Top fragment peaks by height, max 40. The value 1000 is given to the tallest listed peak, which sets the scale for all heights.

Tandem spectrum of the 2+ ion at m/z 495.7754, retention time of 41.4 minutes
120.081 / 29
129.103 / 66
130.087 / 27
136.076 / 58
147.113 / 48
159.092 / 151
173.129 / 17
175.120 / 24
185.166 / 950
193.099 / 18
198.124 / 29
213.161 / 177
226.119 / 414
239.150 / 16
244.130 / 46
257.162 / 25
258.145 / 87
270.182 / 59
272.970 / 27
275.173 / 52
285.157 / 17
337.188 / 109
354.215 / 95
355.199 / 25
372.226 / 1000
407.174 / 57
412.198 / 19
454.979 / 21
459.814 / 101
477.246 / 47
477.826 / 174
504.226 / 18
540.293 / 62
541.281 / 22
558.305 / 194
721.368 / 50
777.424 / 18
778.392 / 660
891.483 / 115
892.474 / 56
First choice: VLGYWPQK [0.99]
PTMs: none
Precursor mass error: +2.8 ppm
Bonds covered: 7 of 7
Species: Homo sapiens
Observed mass: 989.536 Da
Stretches of unproven order: none
Peaks accounted for: 129.103 y1-H2O | 130.087 y1-NH3 | 136.076 Imm-Y | 147.113 y1 | 159.092 Imm-W | 185.166 a2 | 198.124 internal PQ-CO | 213.161 b2 | 226.119 internal PQ | 257.162 y2-H2O | 258.145 y2-NH3 | 270.182 b3 | 275.173 y2 | 354.215 y3-H2O | 355.199 y3-NH3 | 372.226 y3 | 407.174 internal GYW | 412.198 internal WPQ | 504.226 internal GYWP | 540.293 y4-H2O | 541.281 y4-NH3 | 558.305 y4 | 721.368 y5 | 778.392 y6 | 891.483 y7

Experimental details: Organism of origin: Homo sapiens. Which fragmentation method? HCD.